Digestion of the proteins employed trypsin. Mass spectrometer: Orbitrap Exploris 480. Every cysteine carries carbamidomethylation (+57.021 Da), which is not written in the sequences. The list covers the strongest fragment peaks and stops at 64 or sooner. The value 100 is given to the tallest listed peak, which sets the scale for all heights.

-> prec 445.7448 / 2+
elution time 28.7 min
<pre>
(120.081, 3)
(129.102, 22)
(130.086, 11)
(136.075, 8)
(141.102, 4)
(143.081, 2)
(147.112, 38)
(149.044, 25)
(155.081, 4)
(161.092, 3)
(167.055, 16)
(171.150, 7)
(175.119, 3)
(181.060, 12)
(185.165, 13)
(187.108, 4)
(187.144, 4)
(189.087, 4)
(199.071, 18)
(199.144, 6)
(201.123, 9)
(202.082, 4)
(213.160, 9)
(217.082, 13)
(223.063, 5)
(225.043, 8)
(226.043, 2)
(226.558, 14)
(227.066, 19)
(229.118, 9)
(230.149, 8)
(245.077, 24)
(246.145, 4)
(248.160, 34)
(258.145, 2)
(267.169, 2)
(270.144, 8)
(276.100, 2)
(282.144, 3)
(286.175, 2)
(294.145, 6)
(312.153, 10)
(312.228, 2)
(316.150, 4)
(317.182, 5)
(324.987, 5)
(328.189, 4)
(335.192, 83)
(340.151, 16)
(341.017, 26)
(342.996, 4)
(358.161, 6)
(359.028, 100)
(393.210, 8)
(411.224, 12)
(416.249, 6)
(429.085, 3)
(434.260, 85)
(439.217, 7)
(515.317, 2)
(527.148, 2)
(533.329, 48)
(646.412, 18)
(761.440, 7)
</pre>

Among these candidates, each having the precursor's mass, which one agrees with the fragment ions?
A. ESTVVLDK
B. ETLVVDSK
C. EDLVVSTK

EDLVVSTK, choice C. Tally of matched b and y ions: 3 for A, 2 for B and 10 for C.

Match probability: 0.99
What each peak is: 129.102 [y1-H2O+], 130.086 [y1-NH3+], 147.112 [y1+], 161.092 [int. ST-CO], 171.150 [int. VV-CO], 185.165 [int. LV-CO], 187.108 [int. VS], 189.087 [int. ST], 199.144 [int. VV], 201.123 [int. DL-CO], 213.160 [int. LV], 217.082 [a2+], 227.066 [b2-H2O+], 229.118 [int. DL], 230.149 [y2-H2O+], 245.077 [b2+], 248.160 [y2+], 267.169 [y5++], 286.175 [int. VVS], 312.228 [int. LVV], 317.182 [y3-H2O+], 328.189 [int. DLV], 335.192 [y3+], 340.151 [b3-H2O+], 358.161 [b3+], 416.249 [y4-H2O+], 434.260 [y4+], 439.217 [b4-H2O+], 515.317 [y5-H2O+], 533.329 [y5+], 646.412 [y6+], 761.440 [y7+]